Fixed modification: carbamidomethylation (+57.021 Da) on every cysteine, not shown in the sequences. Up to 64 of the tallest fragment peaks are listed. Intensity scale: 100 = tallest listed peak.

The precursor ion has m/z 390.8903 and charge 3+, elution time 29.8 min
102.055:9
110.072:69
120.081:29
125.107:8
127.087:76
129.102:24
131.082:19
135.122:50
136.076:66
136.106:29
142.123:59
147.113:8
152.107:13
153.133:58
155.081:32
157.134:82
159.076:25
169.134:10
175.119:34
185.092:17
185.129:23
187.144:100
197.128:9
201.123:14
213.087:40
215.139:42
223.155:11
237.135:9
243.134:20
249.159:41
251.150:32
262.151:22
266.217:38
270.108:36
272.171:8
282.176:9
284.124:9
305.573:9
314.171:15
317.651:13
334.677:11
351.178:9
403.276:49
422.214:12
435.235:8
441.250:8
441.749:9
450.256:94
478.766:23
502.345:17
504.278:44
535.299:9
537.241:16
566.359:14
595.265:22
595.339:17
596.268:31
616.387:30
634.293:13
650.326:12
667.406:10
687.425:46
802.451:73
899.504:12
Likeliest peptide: ITGPDANVHLK[+6.0201]
Probability correct: 99%
Mods: a heavy SILAC label on K11
Elemental formula: C45[13C]6H85N15O16
Monoisotopic mass: 1169.6500 Da
Precursor error: -0.8 ppm
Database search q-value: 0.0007
From protein: AHNAK nucleoprotein (Ahnak, E9Q616)
Location: 4694-4704
Protein's organism: Mus musculus
Explained peaks:
153.133 y1
266.217 y2
403.276 y3
502.345 y4
616.387 y5
687.425 y6
802.451 y7
899.504 y8
450.256 y8 2+
478.766 y9 2+
215.139 b2
135.122 y1-H2O
136.106 y1-NH3
441.250 y8-H2O 2+
197.128 b2-H2O
187.144 a2
270.108 GPD internal
284.124 PDA internal
351.178 NVH internal
422.214 ANVH internal
634.293 PDANVH internal
110.072 Imm-H

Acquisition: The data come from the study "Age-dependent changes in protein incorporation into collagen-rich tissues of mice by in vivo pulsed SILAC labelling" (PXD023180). The biological source of the sample is Mus musculus. Sample details: treatment: pulsed SILAC heavy lysine diet. Protease for the digest: trypsin. The fragmentation method was HCD.